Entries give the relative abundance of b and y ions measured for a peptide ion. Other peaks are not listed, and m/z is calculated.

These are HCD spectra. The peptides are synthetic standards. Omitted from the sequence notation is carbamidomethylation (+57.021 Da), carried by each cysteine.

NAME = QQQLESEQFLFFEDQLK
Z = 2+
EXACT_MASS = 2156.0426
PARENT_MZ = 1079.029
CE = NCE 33
# mz	RelativeIntensity	label
147.11	272	y1
257.12	999	b2
260.20	309	y2
385.18	393	b3
388.26	319	y3
498.27	67	b4
503.28	742	y4
632.33	671	y5
779.39	994	y6
926.46	982	y7
1039.55	479	y8
1186.61	409	y9
1314.67	110	y10
1443.72	150	y11
1530.75	439	y12
1659.79	145	y13
1772.87	116	y14
//

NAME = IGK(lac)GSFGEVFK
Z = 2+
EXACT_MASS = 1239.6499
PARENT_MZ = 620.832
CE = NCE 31
# mz	RelativeIntensity	label
147.11	881	y1
171.11	530	b2
258.14	525	b5++
290.16	19	y5++
294.18	609	y2
371.23	664	b3
393.25	347	y3
515.28	11	b5
522.29	87	y4
535.78	326	y9++
564.29	197	y10++
579.31	311	y5
662.35	64	b6
726.38	166	y6
813.41	166	y7
870.44	999	y8
947.48	85	b9
1070.55	111	y9
1094.55	122	b10
1127.57	467	y10
//

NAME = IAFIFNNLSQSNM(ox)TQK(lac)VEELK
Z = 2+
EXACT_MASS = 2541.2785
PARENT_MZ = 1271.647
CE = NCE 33
# mz	RelativeIntensity	label
185.13	422	b2
332.20	999	b3
445.28	254	b4
518.28	426	y4
//